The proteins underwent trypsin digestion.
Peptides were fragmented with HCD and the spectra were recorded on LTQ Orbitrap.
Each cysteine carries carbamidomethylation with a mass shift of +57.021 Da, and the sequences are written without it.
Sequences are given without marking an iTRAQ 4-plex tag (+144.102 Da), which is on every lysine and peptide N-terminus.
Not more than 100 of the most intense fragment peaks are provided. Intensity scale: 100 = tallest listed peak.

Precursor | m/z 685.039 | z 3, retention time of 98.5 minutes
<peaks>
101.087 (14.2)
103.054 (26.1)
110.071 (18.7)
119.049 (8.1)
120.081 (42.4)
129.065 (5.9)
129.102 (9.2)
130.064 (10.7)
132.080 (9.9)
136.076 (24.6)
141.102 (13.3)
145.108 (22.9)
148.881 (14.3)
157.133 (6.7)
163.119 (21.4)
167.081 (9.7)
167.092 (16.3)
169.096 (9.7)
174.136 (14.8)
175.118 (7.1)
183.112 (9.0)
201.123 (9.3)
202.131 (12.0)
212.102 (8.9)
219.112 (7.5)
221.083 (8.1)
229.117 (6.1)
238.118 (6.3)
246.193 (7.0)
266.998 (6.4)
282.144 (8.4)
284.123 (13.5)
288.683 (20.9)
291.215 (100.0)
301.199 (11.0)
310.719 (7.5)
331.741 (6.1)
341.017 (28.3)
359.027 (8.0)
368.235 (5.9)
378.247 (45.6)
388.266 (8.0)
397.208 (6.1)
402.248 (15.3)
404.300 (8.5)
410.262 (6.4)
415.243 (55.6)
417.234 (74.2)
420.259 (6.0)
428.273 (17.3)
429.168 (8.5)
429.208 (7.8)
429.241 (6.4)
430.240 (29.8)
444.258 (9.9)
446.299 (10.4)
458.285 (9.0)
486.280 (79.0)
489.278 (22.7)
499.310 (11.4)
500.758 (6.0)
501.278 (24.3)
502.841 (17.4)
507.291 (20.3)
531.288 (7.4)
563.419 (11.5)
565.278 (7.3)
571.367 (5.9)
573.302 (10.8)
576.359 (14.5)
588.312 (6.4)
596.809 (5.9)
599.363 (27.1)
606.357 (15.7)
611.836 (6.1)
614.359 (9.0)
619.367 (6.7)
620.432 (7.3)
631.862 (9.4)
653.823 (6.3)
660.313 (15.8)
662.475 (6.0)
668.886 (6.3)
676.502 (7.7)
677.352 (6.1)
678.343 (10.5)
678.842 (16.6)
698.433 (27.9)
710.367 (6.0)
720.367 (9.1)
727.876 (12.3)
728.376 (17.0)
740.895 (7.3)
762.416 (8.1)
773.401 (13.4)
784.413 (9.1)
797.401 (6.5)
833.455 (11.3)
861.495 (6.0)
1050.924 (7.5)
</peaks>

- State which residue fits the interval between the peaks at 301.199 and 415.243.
  Delta = 114.044; match: asparagine (N) (residue mass 114.043).

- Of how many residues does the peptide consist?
  Peptide length = 16 residues.

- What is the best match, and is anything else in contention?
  {"GVNAIVYMIDAADREK": "99%"}

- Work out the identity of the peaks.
  imm. Y 136.076 | cleaved tag 145.108 | a1+ 174.136 | b1+ 202.131 | y3++ 288.683 | y1+ 291.215 | b2+ 301.199 | y2-H2O+ 402.248 | b3+ 415.243 | y6++ 417.234 | y2+ 420.259 | a4+ 458.285 | b4+ 486.280 | y8++ 531.288 | a5+ 571.367 | y3+ 576.359 | y9++ 596.809 | b5+ 599.363 | y10++ 678.343 | y10++ 13C 678.842 | b6+ 698.433 | y11++ 727.876 | y11++ 13C 728.376 | y12++ 784.413 | y6+ 833.455 | b7+ 861.495

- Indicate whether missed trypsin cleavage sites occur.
  1 found, after R14.

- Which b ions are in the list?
  b1, b2, b3, b4, b5, b6 and b7.

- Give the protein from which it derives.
  ADP-ribosylation factor-like protein 8B (ARL8B, Q9NVJ2), residues 88 to 103.

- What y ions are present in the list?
  y1, y2, y3, y6, y8, y9, y10, y11 and y12.